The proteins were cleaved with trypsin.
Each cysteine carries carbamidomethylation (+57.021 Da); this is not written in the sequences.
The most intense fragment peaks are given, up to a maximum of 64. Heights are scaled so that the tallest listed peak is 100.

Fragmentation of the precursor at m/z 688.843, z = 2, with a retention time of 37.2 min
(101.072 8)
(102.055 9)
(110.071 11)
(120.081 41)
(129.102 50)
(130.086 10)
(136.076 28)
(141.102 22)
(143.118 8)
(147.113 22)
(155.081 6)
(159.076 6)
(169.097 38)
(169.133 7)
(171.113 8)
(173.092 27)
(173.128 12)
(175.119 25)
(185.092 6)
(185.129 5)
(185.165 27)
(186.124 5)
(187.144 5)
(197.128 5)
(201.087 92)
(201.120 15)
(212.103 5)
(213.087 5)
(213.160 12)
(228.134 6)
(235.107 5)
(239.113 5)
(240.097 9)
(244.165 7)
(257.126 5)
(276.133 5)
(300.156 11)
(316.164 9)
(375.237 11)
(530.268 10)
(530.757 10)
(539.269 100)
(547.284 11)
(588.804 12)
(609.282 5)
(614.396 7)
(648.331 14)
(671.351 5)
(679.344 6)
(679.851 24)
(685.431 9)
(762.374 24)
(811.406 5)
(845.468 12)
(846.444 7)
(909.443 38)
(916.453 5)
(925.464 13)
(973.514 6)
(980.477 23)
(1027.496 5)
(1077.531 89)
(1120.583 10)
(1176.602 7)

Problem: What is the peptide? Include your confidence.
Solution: AEVPAFNTGDTVR
ID confidence: 99%

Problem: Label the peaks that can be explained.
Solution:
539.269 y10^2
201.087 b2
1077.531 y10
120.081 Imm-F
909.443 y8
169.097 int. PA
173.092 a2
175.119 y1
762.374 y7
980.477 y9
141.102 int. PA-CO
648.331 y6
588.804 y11^2
375.237 y3
547.284 y5
300.156 b3
530.268 y10-H2O^2
530.757 y10-NH3^2
102.055 Imm-E
316.164 int. PAF
169.133 int. VP-CO
1176.602 y11
159.076 int. TG
197.128 int. VP

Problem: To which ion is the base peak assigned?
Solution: What appears at m/z 539.269 is y10^2, namely the last 10 residues (PAFNTGDTVR), charge 2+.

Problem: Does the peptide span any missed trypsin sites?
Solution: Zero missed sites.